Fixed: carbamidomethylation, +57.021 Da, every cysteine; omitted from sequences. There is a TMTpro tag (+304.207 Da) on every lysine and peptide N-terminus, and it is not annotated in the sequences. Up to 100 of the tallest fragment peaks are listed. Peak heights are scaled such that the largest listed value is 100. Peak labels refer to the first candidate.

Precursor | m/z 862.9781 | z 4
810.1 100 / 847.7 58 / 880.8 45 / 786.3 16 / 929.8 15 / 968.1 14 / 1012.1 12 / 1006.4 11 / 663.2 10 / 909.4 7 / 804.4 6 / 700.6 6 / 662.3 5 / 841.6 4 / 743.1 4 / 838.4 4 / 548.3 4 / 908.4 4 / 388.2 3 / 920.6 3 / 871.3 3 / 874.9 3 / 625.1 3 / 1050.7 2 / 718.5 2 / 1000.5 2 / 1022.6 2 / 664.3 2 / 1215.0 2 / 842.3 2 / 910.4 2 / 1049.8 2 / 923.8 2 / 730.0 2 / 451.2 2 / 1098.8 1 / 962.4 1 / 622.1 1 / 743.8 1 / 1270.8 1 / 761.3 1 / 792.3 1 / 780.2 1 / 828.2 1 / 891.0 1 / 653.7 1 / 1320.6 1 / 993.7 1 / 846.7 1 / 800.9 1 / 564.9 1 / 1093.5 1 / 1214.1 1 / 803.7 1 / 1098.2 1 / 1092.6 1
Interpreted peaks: 810.1 y4, 847.7 b17^3, 880.8 b18^3, 786.3 b15^3, 929.8 b19^3 or y19-17^3, 968.1 b20^3, 663.2 y3, 909.4 y5, 804.4 b9^2, 548.3 y2, 625.1 b11^3, 718.5 b7^2, 1022.6 y6, 664.3 y3 iso1, 910.4 y5 iso1
Ranked matches:
1. NNIDKLEGDHQLIQEALVFDN(-nh3)K - 0.75
2. anything else - 0.25

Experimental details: Sample species: Homo sapiens. The digest was prepared with trypsin. Setup: Orbitrap Fusion Lumos, CID. Fragment tolerance: 0.5 m/z.